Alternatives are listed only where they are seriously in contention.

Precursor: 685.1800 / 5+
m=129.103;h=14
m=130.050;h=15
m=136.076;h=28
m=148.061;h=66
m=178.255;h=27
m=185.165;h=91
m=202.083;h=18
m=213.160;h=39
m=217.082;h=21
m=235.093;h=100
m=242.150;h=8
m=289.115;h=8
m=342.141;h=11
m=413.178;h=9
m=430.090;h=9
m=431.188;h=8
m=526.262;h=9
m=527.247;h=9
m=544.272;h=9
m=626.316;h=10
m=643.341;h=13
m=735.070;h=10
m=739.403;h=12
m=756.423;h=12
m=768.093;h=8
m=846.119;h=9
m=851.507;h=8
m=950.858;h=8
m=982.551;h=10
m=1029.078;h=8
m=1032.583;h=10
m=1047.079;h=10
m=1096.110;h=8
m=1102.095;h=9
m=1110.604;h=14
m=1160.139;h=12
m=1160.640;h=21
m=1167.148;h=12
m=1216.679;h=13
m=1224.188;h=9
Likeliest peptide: LVSNSAALIQQATTVKNKDIRKFLDGIYVSE, probability 60%
Annotated peaks: 130.050 y1-H2O | 136.076 immonium Y | 148.061 y1 | 185.165 a2 | 202.083 internal-SN | 213.160 b2 | 217.082 y2-H2O | 235.093 y2 | 242.150 internal-IQ | 289.115 internal-SNS | 626.316 b7-NH3 | 643.341 b7 | 739.403 b8-NH3 | 756.423 b8 | 851.507 b9-H2O | 950.858 y25+++

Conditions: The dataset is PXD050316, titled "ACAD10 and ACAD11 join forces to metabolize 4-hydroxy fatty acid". The sample was prepared from Homo sapiens. Sample conditions: material: cell lysate affinity pull-down; extract: anti-HA pull-down. The protein sample was treated with Glu-C for digestion. The mass spectrometer used was Orbitrap Fusion Lumos, with HCD as the fragmentation method.